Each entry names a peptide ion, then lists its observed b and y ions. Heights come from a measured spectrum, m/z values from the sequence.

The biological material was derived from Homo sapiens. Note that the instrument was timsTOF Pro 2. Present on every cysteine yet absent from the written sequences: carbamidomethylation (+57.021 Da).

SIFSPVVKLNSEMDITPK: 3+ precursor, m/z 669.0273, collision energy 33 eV
417.207 <100> y7++
458.297 <48> y4
573.324 <29> y5
687.869 <22> y12++
704.365 <27> y6
829.445 <11> y15++
830.934 <55> b15++
902.979 <25> y16++
1034.482 <37> y9
1147.566 <10> y10
1275.661 <10> y11
1374.730 <45> y12

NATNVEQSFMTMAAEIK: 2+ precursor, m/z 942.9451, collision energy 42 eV
260.197 <20> y2
287.135 <30> b3
389.239 <29> y3
401.178 <54> b4
460.277 <59> y4
500.246 <100> b5
531.314 <48> y5
629.289 <20> b6
662.354 <27> y6
757.348 <42> b7
763.402 <61> y7
844.380 <8> b8
894.442 <22> y8
991.448 <33> b9
1041.511 <30> y9
1122.488 <16> b10
1128.543 <73> y10
1223.536 <17> b11
1256.601 <16> y11
1354.577 <17> b12
1385.644 <57> y12
1484.712 <8> y13
1598.755 <41> y14

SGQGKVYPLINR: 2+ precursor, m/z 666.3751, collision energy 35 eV
273.119 <75> b3
330.141 <69> b4
458.236 <69> b5
515.330 <31> y4
557.304 <36> b6
612.383 <76> y5
720.367 <35> b7
775.446 <65> y6
874.515 <100> y7
930.504 <52> b9
1002.609 <31> y8
1043.588 <48> b10
1059.631 <37> y9

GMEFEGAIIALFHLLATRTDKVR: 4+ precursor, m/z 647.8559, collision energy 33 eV
318.112 <13> b3
517.309 <11> y4
586.859 <100> y10++
728.923 <13> y12++
785.465 <50> y13++
820.983 <72> y14++
877.525 <44> y15++
998.097 <24> y18++

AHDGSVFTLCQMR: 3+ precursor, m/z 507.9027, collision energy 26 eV
209.103 <40> b2
324.130 <27> b3
381.152 <7> b4
408.188 <33> b8++
468.184 <24> b5
567.252 <48> b6
594.249 <100> y4
707.333 <20> y5
714.321 <28> b7
808.380 <17> y6
815.368 <22> b8

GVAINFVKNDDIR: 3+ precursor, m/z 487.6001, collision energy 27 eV
175.119 <48> y1
228.134 <36> b3
288.203 <100> y2
430.235 <16> y7++
503.769 <52> y8++
518.257 <17> y4
560.791 <45> y9++
632.300 <17> y5
652.852 <65> y11++
760.395 <76> y6
859.463 <39> y7
1006.532 <18> y8
1120.575 <33> y9

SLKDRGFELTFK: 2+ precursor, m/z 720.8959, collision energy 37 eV
294.181 <100> y2
395.229 <85> y3
933.479 <87> b8
997.547 <54> y8
1046.563 <81> b9
1112.573 <40> y9
1147.611 <67> b10
1294.679 <50> b11

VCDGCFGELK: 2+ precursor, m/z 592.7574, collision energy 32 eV
260.106 <32> b2
260.197 <65> y2
389.239 <100> y3
446.261 <84> y4
593.329 <92> y5
753.360 <17> y6
810.381 <40> y7
925.408 <46> y8
1085.439 <56> y9

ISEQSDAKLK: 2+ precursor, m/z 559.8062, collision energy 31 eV
388.292 <31> y3
458.225 <41> b4
459.329 <15> y4
574.356 <100> y5
661.388 <49> y6
789.446 <37> y7
859.416 <32> b8
918.489 <35> y8
1005.521 <17> y9

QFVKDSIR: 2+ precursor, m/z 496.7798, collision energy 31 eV
375.235 <46> y3
490.262 <100> y4
618.357 <42> y5
717.425 <64> y6
864.494 <35> y7

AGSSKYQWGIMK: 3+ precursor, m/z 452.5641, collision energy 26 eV
278.153 <76> y2
448.259 <47> y4
454.717 <100> b8++
527.281 <74> y8++
594.288 <36> b6
634.338 <14> y5
925.460 <30> y7

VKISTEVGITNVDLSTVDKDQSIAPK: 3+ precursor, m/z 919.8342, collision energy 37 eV
228.171 <32> b2
244.166 <53> y2
341.255 <20> b3
428.287 <36> y4
443.753 <56> y8++
515.319 <16> y5
529.334 <15> b5
621.359 <13> b12++
658.377 <100> b6
757.445 <15> b7
865.452 <72> y16++
915.976 <13> y17++
927.551 <17> b9
1001.029 <95> y19++
1001.526 <76> y9
1050.563 <45> y20++
1058.063 <36> b20++
1115.084 <17> y21++
1122.092 <73> b21++
1165.608 <51> y22++
1209.124 <27> y23++
1257.668 <75> b24++
1265.666 <43> y24++
1288.674 <15> y12
1356.737 <45> b13
1401.758 <13> y13